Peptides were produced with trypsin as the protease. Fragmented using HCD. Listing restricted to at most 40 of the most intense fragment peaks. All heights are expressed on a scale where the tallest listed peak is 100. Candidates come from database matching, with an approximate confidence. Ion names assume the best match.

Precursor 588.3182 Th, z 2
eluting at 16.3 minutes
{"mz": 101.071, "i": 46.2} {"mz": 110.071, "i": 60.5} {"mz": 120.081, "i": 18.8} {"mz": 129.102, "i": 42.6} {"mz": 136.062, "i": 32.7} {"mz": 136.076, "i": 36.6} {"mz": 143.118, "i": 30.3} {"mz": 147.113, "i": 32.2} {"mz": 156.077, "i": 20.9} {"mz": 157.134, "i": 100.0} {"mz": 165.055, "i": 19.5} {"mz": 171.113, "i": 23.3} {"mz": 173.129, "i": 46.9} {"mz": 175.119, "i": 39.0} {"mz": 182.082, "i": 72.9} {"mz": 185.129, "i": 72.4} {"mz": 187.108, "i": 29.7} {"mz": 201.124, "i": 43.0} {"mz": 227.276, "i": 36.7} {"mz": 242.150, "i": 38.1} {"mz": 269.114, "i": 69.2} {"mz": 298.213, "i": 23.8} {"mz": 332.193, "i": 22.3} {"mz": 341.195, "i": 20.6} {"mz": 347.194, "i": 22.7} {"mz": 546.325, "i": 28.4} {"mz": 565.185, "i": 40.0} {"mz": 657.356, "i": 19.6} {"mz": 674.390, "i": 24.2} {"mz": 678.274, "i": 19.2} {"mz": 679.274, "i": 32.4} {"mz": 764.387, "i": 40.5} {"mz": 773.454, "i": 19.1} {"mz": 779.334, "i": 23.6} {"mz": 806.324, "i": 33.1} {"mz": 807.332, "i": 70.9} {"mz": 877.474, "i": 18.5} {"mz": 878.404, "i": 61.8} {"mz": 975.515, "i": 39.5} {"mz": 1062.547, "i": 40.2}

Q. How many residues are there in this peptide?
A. Number of residues: 11.

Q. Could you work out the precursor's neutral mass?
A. 1174.622 Da [(m/z − 1.00728) × 2].

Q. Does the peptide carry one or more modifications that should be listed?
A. No, nothing to report.

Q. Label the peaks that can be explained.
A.
- Imm-Q, 101.07
- y1-H2O+, 129.10
- y1+, 147.11
- a2+, 173.13
- b2+, 201.12
- y3+, 332.19
- y5+, 546.33
- y6-NH3+, 657.36
- y6+, 674.39
- y7+, 773.45
- y9+, 975.52
- y10+, 1062.55

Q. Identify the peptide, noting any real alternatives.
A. LSSDVQTLNAK
Confidence: very strong